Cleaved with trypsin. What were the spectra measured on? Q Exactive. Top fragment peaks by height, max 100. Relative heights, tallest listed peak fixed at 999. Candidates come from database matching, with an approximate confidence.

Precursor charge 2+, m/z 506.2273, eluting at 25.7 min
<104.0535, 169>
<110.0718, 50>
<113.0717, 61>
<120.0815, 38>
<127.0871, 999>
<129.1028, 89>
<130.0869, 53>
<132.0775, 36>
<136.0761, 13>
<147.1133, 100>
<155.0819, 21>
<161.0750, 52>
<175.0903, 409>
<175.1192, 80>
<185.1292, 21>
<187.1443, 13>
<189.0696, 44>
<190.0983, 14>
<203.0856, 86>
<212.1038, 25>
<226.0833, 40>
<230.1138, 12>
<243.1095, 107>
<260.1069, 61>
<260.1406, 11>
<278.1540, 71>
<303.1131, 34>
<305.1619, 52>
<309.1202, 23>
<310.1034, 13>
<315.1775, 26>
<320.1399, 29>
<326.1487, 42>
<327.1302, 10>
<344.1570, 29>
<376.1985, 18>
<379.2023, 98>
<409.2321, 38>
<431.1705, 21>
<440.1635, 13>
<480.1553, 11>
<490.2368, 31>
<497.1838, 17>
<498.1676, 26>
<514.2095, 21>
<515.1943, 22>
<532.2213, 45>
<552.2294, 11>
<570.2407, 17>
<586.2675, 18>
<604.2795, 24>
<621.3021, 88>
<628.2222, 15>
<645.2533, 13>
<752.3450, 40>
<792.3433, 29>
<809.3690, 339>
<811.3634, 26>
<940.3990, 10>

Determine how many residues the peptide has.
A total of 9 residues.

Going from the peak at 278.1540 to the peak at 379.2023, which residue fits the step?
That is a gap of 101.0483, so it matches threonine (T) (residue mass 101.0477).

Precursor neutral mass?
The calculation (m/z − 1.00728) × 2 returns 1010.440 Da.

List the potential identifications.
1) AMGMNQTMK [99%]

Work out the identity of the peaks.
147.1133 is y1 | 278.1540 is y2 | 379.2023 is y3 | 621.3021 is y5 | 752.3450 is y6 | 809.3690 is y7 | 940.3990 is y8 | 203.0856 is b2 | 260.1069 is b3 | 129.1028 is y1-H2O | 130.0869 is y1-NH3 | 490.2368 is y4-NH3 | 604.2795 is y5-NH3 | 792.3433 is y7-NH3 | 175.0903 is a2 | 161.0750 is int MG-CO | 189.0696 is int MG | 212.1038 is int QT-H2O | 230.1138 is int QT | 243.1095 is int NQ | 303.1131 is int GMN | 326.1487 is int NQT-H2O | 344.1570 is int NQT | 431.1705 is int GMNQ | 104.0535 is imm M